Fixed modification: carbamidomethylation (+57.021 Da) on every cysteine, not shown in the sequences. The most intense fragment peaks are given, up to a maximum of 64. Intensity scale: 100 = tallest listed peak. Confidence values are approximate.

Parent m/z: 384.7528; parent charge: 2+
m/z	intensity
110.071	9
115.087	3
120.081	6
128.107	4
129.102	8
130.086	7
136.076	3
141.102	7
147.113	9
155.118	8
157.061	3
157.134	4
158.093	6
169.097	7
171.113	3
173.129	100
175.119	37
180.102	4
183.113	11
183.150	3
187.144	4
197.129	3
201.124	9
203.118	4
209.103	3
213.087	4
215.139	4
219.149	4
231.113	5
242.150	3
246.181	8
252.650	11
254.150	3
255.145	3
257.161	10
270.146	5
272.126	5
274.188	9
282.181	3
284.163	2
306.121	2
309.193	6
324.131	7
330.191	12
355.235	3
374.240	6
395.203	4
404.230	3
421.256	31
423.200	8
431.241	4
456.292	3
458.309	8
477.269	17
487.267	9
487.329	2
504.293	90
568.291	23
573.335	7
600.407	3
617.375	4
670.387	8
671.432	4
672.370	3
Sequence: PALLGAVK (80%)
Measured neutral mass: 767.491 Da
Ions assigned:
129.102  y1-H2O
130.086  y1-NH3
141.102  a2
147.113  y1
169.097  b2
246.181  y2
282.181  b3
374.240  y4
487.329  y5
600.407  y6

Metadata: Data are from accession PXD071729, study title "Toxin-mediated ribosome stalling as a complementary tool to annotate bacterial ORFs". The sample originates from Mycobacterium tuberculosis H37Rv. The peptides come from proteins digested with trypsin. The peptides were measured on Orbitrap Eclipse.